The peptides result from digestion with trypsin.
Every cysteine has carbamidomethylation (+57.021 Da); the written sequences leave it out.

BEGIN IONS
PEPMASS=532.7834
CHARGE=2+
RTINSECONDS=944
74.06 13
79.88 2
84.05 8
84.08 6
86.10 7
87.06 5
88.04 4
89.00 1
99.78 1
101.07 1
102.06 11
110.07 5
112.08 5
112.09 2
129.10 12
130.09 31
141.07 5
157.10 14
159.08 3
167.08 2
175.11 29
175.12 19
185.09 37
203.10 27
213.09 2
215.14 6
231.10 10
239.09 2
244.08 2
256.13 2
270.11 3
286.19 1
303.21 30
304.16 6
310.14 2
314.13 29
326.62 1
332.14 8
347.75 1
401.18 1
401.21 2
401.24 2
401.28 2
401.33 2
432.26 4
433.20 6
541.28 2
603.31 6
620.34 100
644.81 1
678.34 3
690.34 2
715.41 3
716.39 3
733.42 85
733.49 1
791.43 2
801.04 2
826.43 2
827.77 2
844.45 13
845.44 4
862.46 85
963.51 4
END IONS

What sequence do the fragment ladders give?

With a charge of 2+, the precursor at m/z 532.7834 amounts to 1063.552 Da as a neutral molecule.

Take water plus a proton (19.018) as the start and read the y series from the C-terminus:
y1 175.12: +156.10 = R
y2 303.21: +128.09 = K
y3 432.26: +129.05 = E
y5 620.34: +188.08 = maybe G + M, or S + T; order not shown
y6 733.42: +113.08 = L/I
y7 862.46: +129.04 = E
y8 963.51: +101.05 = T
The whole peptide (MH+) lies 101.05 above the last y ion, matching T

Start at 1.007 (a proton) and follow the b series from the N-terminus:
b2 203.10: +202.09 = maybe A + M, or T + T; order not shown
b3 332.14: +129.04 = E

That gives TTEL<gap 188.08>EKR; these steps do not settle the rest. Leu and Ile weigh the same, so both are written L.

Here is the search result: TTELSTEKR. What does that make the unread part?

188.08 Da is ST, whose residues add up to 188.080.
Its calculated mass is 1063.551 Da, and the precursor gives 1063.552.

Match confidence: very high, 99%
Fragment annotation:
* 175.12 = y1
* 303.21 = y2
* 432.26 = y3
* 620.34 = y5
* 733.42 = y6
* 862.46 = y7
* 963.51 = y8
* 203.10 = b2
* 332.14 = b3
* 286.19 = y2-NH3
* 603.31 = y5-NH3
* 715.41 = y6-H2O
* 716.39 = y6-NH3
* 844.45 = y7-H2O
* 185.09 = b2-H2O
* 314.13 = b3-H2O
* 74.06 = a1
* 175.11 = a2
* 213.09 = int. TE-H2O
* 231.10 = int. TE
* 84.05 = imm E-H2O
* 84.08 = imm K-NH3
* 86.10 = imm L/I
* 102.06 = imm E
* 112.09 = imm R-NH3